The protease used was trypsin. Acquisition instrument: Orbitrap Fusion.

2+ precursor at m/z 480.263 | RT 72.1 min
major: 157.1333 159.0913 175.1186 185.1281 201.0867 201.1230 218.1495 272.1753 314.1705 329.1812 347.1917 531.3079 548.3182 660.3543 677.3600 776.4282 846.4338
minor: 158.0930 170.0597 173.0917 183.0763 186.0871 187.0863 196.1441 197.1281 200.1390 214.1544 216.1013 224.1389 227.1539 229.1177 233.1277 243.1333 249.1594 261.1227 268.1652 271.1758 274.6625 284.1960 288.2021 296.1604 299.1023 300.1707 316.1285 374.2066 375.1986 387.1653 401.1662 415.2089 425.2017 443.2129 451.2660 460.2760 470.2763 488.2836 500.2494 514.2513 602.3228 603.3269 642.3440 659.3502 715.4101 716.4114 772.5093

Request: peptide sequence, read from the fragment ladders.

Converting the precursor at m/z 480.263 (2+) to neutral mass gives 958.511 Da.

y ions in order from the C-terminus, measured from water plus a proton (19.018):
y2 218.1495: +199.1317 = a gap that may be A + K (this step gives no order)
y3 347.1917: +129.0422 = E
y4 460.2760: +113.0843 = L/I
y5 531.3079: +71.0319 = A
y6 660.3543: +129.0464 = E
y7 846.4338: +186.0795 = W
The gap from the last y ion to the whole peptide (MH+) is 113.08, which corresponds to L/I

b ladder, read from the N-terminal end, beginning with a proton (1.007):
b2 300.1707: +299.1634 = a gap that may be L/I + W (this step gives no order)
b4 500.2494: +200.0787 = a gap that may be A + E (this step gives no order)

Combined: LWEALE[199.1317 Da]. These steps give only the mass of each gap. Mass does not tell L from I, so L stands for either.

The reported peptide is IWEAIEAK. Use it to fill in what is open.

- AK: calculated 199.132, observed 199.1317
The peptide's calculated mass is 958.512 Da.

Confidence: 99%
Marked peaks:
159.09	Imm-W
200.14	y2-18
201.12	y2-17
218.15	y2
272.18	a2
296.16	int(EAI-18)
300.17	b2
314.17	int(EAI)
329.18	y3-18
347.19	y3
387.17	int(WEA)
415.21	y7-17^2
443.21	int(EAIE)
460.28	y4
500.25	b4
531.31	y5
642.34	y6-18
660.35	y6
846.43	y7
Probably mixed in: AIVEPYIR (2+, m/z 480.78): y1 175.12, b2 185.13, b3 284.20, y2 288.20, y3 451.27, y4 548.32, y5 677.36, y6 776.43